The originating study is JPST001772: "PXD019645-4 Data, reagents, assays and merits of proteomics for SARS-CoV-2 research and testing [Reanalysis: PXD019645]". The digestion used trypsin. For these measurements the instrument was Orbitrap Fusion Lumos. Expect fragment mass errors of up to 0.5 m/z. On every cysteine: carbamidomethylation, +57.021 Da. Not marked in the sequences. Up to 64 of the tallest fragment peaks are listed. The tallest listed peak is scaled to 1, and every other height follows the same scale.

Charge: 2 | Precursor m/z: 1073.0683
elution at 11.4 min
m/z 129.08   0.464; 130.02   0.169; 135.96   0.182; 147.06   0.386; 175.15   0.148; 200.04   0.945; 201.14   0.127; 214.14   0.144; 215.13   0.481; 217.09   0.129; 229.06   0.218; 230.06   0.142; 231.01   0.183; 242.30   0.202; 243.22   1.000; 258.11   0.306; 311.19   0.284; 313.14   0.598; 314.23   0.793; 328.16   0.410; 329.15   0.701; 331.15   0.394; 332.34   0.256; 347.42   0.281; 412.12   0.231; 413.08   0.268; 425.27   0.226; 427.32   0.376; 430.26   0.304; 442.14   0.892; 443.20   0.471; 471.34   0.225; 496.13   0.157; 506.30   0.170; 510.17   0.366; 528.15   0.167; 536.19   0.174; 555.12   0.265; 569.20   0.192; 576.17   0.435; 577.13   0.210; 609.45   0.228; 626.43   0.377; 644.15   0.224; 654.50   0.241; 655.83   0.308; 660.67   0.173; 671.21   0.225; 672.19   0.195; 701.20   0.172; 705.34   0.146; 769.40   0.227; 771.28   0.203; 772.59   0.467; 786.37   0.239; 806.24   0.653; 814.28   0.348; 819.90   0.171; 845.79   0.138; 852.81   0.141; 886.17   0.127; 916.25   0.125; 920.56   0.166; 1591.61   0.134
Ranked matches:
#1 LEAQLVDLKSELTETQAEK (0.99)
Modified residues: none | Error: +0.4 ppm | Matched intensity: 35% | Order taken from the database: L1-E2, L8-L12, T15-E18
Labelled peaks:
y1 +K	147.06
y5	576.17
y6 +E	705.34
y7 +T	806.24
b2 +LE	243.22
b3 +A	314.23
b4 +Q	442.14
b5 +L	555.12
b6 +V	654.50
b7 +D	769.40
y1-18	129.08
b4-17	425.27
a2	215.13
a6	626.43
y5 M+1	577.13